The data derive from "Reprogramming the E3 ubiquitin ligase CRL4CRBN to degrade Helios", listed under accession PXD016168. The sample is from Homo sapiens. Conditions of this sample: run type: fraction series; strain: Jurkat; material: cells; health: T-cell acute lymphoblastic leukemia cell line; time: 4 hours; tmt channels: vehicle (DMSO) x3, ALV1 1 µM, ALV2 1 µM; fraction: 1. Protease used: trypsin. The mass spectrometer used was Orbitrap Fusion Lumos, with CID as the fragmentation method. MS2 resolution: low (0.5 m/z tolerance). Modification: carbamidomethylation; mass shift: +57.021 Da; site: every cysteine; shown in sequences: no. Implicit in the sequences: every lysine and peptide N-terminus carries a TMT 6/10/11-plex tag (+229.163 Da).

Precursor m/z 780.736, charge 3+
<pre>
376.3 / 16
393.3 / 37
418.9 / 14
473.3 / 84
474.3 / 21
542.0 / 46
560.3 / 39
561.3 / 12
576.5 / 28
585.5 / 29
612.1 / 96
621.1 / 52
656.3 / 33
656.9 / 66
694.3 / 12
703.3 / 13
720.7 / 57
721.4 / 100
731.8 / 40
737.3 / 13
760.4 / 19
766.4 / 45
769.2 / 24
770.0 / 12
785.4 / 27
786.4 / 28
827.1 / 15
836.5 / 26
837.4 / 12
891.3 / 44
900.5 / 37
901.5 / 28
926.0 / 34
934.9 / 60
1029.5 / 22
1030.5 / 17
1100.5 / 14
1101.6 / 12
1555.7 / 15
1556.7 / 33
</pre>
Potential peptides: {"QLEHVMDSAAEDPQSPK": "high"}
Modified residues: only the fixed ones
Backbone bonds with an ion: 11 of 16
Species: Homo sapiens
Stretches of unproven order: Q1-H4, M6-S8
Labelled peaks: 473.3 y2; 934.9 b15++; 720.7 b11++; 621.1 b9++; 891.3 b14++; 560.3 y3; 900.5 y6; 393.3 y5++; 656.3 b10++; 585.5 b8++; 576.5 b8-H2O++; 785.4 y5; 836.5 b5; 1029.5 y7; 474.3 y2 M+1; 1030.5 y7 M+1; 376.3 y1; 1555.7 b12; 827.1 b13++; 418.9 b5++; 1100.5 y8; 737.3 b4; 561.3 y3 M+1; 837.4 b5 M+1; 1101.6 y8 M+1